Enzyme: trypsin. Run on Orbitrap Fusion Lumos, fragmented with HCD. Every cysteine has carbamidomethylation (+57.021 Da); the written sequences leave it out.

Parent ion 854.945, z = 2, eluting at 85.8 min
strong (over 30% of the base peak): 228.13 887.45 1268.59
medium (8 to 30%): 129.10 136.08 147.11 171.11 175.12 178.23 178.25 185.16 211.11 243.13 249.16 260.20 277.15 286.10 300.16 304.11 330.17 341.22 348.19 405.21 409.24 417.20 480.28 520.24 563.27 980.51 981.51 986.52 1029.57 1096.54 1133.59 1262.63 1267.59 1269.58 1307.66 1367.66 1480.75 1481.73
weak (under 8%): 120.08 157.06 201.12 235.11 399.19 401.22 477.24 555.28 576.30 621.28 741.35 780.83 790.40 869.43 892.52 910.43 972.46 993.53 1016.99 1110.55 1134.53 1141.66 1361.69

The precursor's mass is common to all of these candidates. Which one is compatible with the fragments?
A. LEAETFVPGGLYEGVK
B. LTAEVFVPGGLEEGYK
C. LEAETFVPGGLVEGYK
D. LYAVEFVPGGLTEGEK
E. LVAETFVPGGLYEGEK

(D)
Matches (b and y ions) = 4 for A, 1 for B, 4 for C, 11 for D and 1 for E.

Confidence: high
Peak identities: [(887.45, "y9"), (228.13, "int(GGL)"), (348.19, "b3"), (277.15, "b2"), (249.16, "a2"), (136.08, "immonium Y"), (129.10, "y1-H2O"), (986.52, "y10"), (1262.63, "y12"), (1133.59, "y11"), (300.16, "int(AVE)"), (147.11, "y1"), (563.27, "y5"), (1361.69, "y13"), (869.43, "y9-H2O"), (401.22, "int(FVPG)"), (790.40, "y8"), (555.28, "int(PGGLTE)"), (120.08, "immonium F"), (576.30, "b5")]